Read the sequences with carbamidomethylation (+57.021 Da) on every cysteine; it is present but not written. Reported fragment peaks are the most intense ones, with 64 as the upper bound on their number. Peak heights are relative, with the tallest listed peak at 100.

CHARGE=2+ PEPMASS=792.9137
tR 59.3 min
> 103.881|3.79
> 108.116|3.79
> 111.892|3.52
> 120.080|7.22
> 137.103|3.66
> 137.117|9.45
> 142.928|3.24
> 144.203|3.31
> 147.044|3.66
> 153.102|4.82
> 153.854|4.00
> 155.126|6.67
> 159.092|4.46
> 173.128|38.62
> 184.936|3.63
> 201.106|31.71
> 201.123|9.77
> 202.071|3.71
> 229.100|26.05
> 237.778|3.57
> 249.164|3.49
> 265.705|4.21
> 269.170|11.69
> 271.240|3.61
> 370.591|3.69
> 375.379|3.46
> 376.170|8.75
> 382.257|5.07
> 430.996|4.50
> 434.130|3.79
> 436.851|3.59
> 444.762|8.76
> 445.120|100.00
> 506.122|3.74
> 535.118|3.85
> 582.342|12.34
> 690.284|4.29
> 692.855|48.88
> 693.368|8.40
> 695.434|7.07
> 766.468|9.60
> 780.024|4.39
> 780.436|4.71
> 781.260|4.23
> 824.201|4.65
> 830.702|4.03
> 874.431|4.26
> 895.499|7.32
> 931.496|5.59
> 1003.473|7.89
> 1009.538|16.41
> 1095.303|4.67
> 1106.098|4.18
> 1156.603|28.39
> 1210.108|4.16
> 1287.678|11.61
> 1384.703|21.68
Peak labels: 155.126: y1 | 269.170: y2 | 382.257: y3 | 582.342: y5 | 766.468: y7 | 895.499: y8 | 1009.538: y9 | 1156.603: y10 | 1384.703: y12 | 692.855: y12++ | 201.123: b2 | 1003.473: b9 | 137.117: y1-H2O | 173.128: a2 | 376.170: int(PMF) | 120.080: imm(F)
Rank 1: TVPMFNEALAELNK[Label:13C(6)15N(2)]
Conf.: secure, 99%
Also possible: none
Modified residues: a heavy SILAC label on K14; Formula: C64[13C]6H113N15[15N]2O22S; Error: +1.2 ppm; Share of listed intensity explained: 43%; Cleavages seen: 9 of 13; Protein: Small ribosomal subunit protein uS2 (rpsB, P0A7V2); Protein positions: 46-59; Organism: Escherichia coli

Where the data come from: Sample species: Escherichia coli. The proteins had been digested by trypsin. Measured on LTQ Orbitrap Elite (HCD).